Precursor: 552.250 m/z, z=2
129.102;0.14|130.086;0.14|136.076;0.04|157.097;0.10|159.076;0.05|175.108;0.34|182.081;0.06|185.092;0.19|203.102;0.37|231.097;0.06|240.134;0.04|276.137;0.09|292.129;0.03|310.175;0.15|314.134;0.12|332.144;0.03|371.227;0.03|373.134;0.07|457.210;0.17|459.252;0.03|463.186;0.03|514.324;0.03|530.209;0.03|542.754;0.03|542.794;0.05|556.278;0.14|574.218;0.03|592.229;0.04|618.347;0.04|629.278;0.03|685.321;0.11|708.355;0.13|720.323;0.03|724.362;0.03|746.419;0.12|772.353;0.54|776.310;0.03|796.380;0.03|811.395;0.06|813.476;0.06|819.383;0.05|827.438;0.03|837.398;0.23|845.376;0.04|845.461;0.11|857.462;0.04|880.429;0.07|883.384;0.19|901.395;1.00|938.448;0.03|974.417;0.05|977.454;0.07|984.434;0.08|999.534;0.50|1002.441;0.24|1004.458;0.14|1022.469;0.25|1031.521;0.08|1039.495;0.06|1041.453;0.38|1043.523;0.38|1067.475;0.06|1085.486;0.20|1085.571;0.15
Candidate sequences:
1) TTESEVM(ox)KY 99%
Molecular formula: C46H74N10O19S
Monoisotopic mass: 1102.4852 Da
Bond coverage: 8 of 8
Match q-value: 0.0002
Source protein: C-1-tetrahydrofolate synthase, cytoplasmic (MTHFD1, P11586)
Residues: 76-84
Order not shown by the fragments: none
Peak annotations:
129.102;0.14 [?]|130.086;0.14 [?]|136.076;0.04 [imm Y]|157.097;0.10 [?]|159.076;0.05 [?]|175.108;0.34 [a2]|182.081;0.06 [y1]|185.092;0.19 [b2-H2O]|203.102;0.37 [b2]|231.097;0.06 [internal-TE]|240.134;0.04 [?]|276.137;0.09 [internal-M(ox)K]|292.129;0.03 [?]|310.175;0.15 [y2]|314.134;0.12 [b3-H2O]|332.144;0.03 [b3]|371.227;0.03 [?]|373.134;0.07 [?]|457.210;0.17 [y3]|459.252;0.03 [?]|463.186;0.03 [internal-SEVM(ox)]|514.324;0.03 [?]|530.209;0.03 [b5-H2O]|542.754;0.03 [?]|542.794;0.05 [?]|556.278;0.14 [y4]|574.218;0.03 [?]|592.229;0.04 [?]|618.347;0.04 [?]|629.278;0.03 [b6-H2O]|685.321;0.11 [y5]|708.355;0.13 [y6-CH4SO]|720.323;0.03 [?]|724.362;0.03 [?]|746.419;0.12 [?]|772.353;0.54 [y6]|776.310;0.03 [b7-H2O]|796.380;0.03 [?]|811.395;0.06 [?]|813.476;0.06 [?]|819.383;0.05 [?]|827.438;0.03 [?]|837.398;0.23 [y7-CH4SO]|845.376;0.04 [?]|845.461;0.11 [?]|857.462;0.04 [?]|880.429;0.07 [?]|883.384;0.19 [y7-H2O]|901.395;1.00 [y7]|938.448;0.03 [y8-CH4SO]|974.417;0.05 [?]|977.454;0.07 [?]|984.434;0.08 [y8-H2O]|999.534;0.50 [?]|1002.441;0.24 [y8]|1004.458;0.14 [?]|1022.469;0.25 [?]|1031.521;0.08 [?]|1039.495;0.06 [?]|1041.453;0.38 [?]|1043.523;0.38 [?]|1067.475;0.06 [?]|1085.486;0.20 [?]|1085.571;0.15 [?]

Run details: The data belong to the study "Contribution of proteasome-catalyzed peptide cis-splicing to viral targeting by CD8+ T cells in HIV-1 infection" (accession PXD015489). The analysed material came from Homo sapiens. The sample: strain: C8166; material: T cell line cells; treatment: HIV-1 IIIB infection; extract: HLA class I-bound peptides (W6/32 immunoprecipitation). The workflow contained no protease digestion step. The mass spectrometer used for acquisition was Orbitrap Fusion Lumos.